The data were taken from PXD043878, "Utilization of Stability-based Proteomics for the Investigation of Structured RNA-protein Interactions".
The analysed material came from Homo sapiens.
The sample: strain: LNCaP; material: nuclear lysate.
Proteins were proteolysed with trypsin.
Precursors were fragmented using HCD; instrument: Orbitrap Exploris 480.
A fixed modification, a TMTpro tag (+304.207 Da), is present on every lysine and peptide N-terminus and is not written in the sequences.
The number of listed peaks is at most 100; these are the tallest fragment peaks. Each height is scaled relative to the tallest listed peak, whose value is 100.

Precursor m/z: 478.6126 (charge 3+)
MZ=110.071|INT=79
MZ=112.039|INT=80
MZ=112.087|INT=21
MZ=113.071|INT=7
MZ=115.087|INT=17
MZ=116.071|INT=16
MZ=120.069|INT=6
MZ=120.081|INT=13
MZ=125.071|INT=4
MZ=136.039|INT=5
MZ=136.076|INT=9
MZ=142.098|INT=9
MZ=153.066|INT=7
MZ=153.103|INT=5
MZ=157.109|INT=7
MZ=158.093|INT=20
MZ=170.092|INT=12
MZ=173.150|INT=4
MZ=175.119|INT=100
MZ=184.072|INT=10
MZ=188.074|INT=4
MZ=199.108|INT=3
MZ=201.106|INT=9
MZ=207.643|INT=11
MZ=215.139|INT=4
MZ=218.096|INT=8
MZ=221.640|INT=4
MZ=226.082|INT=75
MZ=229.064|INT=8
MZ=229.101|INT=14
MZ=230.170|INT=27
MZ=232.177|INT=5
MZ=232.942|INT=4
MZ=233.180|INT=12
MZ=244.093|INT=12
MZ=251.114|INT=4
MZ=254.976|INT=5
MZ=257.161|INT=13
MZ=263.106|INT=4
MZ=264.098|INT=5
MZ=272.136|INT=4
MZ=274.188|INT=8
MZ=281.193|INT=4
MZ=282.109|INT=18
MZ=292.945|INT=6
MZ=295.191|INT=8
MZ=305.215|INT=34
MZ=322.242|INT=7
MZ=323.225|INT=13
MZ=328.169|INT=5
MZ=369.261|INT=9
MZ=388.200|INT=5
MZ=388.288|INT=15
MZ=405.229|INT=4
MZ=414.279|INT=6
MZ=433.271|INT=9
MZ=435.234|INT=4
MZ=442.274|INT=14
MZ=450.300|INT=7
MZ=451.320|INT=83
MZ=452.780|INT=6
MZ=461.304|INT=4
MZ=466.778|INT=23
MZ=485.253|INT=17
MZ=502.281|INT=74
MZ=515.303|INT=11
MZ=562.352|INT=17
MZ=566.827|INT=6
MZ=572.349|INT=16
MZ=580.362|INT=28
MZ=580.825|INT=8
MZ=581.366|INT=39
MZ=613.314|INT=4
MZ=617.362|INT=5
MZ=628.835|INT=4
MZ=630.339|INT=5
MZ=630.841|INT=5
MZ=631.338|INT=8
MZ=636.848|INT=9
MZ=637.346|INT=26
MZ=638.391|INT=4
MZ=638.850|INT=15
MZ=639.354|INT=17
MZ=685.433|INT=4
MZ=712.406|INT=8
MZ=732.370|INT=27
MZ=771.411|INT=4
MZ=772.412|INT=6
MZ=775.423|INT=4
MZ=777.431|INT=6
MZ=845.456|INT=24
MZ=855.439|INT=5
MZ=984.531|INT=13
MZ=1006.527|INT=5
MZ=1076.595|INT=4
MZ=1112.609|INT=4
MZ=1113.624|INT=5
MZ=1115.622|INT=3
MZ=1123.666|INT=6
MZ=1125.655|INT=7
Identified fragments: 112.087 (R-NH3 immonium), 157.109 (y_1-H2O), 158.093 (y_1-NH3), 175.119 (y_1), 257.161 (y_2-NH3), 274.188 (y_2), 295.191 (b_2^2), 305.215 (tag ion), 328.169 (int PMV), 388.200 (y_3-NH3), 405.229 (y_3), 433.271 (b_1), 466.778 (b_5^2), 485.253 (y_4-NH3), 502.281 (y_4), 515.303 (b_6^2), 572.349 (b_2-NH3), 580.825 (b_7^2), 613.314 (y_5-H2O), 685.433 (b_3-NH3), 732.370 (y_6), 845.456 (y_7), 984.531 (y_8-NH3)
Candidate peptides:
1) QRLTEPMVR 0.99
PTMs: only the fixed ones | Molecular formula: C55[13C]7H109N17[15N]2O17S | Theoretical neutral mass: 1432.8145 Da | Mass error: +1.0 ppm | Cleavages seen: 7 of 8 | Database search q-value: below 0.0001 | Protein: NADH-ubiquinone oxidoreductase 75 kDa subunit, mitochondrial (NDUFS1, P28331) | Location: 300-308 | Taxon: Homo sapiens | Observed mass: 1432.816 Da | Order not fixed by the main ion series: T4-E5